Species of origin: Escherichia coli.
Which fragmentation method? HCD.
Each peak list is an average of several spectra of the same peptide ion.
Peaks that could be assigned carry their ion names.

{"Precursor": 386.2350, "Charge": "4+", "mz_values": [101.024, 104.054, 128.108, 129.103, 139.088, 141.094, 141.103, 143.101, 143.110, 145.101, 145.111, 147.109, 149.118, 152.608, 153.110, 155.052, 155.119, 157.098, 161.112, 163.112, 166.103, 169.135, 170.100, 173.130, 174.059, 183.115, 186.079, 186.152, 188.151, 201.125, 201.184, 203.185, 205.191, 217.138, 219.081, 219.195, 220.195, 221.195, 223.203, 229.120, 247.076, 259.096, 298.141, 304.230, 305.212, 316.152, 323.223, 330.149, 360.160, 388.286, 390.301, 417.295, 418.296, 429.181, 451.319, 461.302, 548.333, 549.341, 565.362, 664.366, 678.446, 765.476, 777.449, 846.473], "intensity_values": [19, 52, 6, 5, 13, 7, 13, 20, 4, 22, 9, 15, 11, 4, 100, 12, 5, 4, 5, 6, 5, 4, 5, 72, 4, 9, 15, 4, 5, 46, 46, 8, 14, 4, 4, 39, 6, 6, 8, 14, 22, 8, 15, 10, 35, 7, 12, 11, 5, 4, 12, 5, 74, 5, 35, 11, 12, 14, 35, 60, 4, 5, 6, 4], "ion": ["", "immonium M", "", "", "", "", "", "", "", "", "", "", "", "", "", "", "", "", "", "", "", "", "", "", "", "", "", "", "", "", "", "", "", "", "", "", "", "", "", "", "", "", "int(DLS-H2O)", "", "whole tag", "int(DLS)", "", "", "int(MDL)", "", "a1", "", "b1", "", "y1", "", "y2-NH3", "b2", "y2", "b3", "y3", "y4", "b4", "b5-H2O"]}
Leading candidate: (+304.21)-LMDLSINK(+304.21)
Reliability: high, 99%
Elemental formula: C54[13C]14H120N16[15N]2O19S
Theoretical neutral mass: 1540.9108 Da
Order not fixed by the main ion series: none